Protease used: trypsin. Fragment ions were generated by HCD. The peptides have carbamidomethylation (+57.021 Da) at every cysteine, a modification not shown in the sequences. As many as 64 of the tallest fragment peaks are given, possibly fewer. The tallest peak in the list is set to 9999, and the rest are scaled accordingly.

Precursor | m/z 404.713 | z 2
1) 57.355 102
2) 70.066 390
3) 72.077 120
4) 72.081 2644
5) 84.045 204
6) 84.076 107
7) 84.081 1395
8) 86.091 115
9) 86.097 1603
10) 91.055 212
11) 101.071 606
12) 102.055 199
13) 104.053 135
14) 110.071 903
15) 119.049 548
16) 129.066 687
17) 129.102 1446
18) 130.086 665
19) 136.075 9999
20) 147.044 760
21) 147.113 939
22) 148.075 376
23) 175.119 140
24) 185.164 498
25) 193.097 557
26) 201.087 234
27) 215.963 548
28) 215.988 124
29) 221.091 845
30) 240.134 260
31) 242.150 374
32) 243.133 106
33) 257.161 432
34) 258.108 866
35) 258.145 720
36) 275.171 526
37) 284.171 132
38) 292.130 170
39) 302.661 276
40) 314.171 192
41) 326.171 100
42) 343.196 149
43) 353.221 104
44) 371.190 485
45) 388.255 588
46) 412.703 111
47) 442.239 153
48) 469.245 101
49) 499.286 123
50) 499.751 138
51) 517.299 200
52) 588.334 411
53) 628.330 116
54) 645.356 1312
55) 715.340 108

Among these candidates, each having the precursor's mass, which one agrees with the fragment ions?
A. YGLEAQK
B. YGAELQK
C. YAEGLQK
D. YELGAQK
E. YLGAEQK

Candidate B.

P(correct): 99%
Peak labels:
y1 147.113
y2 275.171
y3 388.255
y4 517.299
y5 588.334
y6 645.356
b2 221.091
b3 292.130
y1-18 129.102
y1-17 130.086
y2-18 257.161
y2-17 258.145
y4-18 499.286
y6-17 628.330
a2 193.097
int GA 129.066
int AE 201.087
int LQ 242.150
int EL 243.133
int GAE 258.108
int AEL 314.171
int ELQ 371.190
imm. E-18 84.045
imm. K-17 84.081
imm. L/I 86.097
imm. Q 101.071
imm. E 102.055
imm. Y 136.075